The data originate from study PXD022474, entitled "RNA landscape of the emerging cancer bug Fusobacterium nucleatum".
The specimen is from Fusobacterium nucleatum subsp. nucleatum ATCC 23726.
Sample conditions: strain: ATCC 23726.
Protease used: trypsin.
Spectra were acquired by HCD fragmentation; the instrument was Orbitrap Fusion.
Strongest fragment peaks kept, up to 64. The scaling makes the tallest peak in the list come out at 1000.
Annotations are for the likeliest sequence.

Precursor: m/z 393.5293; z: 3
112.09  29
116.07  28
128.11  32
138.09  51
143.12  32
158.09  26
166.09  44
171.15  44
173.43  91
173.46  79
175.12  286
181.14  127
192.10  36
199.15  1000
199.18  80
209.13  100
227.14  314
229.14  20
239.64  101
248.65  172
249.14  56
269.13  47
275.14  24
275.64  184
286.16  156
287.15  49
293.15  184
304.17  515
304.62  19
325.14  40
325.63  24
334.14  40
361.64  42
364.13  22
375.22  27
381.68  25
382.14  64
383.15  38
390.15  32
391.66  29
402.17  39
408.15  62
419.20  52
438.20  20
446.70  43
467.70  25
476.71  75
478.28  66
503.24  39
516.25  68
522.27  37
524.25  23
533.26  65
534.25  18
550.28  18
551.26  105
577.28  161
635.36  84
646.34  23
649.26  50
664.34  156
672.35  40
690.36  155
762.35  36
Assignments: 175.12 y1 +R | 304.17 y2 +E | 419.20 y3 +D | 516.25 y4 +P | 391.66 y6^2 +D(ca)L | 476.71 y8^2 +GL | 533.26 y9^2 +L | 158.09 y1-NH3 | 286.16 y2-H2O | 402.17 y3-NH3 | 383.15 y6-NH3^2 | 467.70 y8-H2O^2 | 524.25 y9-H2O^2 | 112.09 immonium R-NH3
Top candidate: LLGLDLPDER + a calcium ion in place of two protons (+37.947 Da) (site open) (prob. 90%)
Protein: Metallo-beta-lactamase domain protein (fprA, D5RFV7); Taxon: Fusobacterium nucleatum